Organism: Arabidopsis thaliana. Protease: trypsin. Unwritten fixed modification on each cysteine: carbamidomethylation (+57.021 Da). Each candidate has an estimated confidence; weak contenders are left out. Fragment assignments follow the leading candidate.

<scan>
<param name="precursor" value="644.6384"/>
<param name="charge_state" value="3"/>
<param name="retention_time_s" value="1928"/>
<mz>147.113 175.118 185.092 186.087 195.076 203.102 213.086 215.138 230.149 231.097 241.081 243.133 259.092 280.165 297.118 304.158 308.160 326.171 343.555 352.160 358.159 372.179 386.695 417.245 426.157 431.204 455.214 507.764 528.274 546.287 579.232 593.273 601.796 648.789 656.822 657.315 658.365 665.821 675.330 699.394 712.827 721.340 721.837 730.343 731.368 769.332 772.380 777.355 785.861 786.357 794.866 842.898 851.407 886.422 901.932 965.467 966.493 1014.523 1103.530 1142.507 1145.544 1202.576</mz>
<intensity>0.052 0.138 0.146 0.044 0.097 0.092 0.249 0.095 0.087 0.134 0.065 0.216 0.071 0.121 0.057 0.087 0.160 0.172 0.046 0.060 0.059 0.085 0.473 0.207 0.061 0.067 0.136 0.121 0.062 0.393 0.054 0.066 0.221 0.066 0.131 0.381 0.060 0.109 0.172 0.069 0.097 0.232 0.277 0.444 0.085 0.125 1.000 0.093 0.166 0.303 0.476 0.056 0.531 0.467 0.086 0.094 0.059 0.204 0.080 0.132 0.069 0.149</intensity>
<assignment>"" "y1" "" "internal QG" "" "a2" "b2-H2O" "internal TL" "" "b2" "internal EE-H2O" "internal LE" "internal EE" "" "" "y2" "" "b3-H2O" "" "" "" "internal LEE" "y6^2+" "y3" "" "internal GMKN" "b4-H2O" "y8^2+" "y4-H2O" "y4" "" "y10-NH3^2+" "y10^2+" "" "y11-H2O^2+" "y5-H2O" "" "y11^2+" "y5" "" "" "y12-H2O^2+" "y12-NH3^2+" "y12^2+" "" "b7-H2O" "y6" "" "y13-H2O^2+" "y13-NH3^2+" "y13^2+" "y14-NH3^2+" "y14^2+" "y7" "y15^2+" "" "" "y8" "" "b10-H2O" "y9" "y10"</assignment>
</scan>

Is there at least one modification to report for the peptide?
No.

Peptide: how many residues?
16 residues.

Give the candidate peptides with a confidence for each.
ETLEEQGMKNPEEIER
Reliability: almost certain, 99%

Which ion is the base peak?
The peak at m/z 772.380 is y6: the last 6 residues (PEEIER), charge 1+.

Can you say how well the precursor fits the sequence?
m/z calculated: 644.6387. Resulting error: -0.4 ppm.

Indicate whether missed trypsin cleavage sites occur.
1 in total, after K9.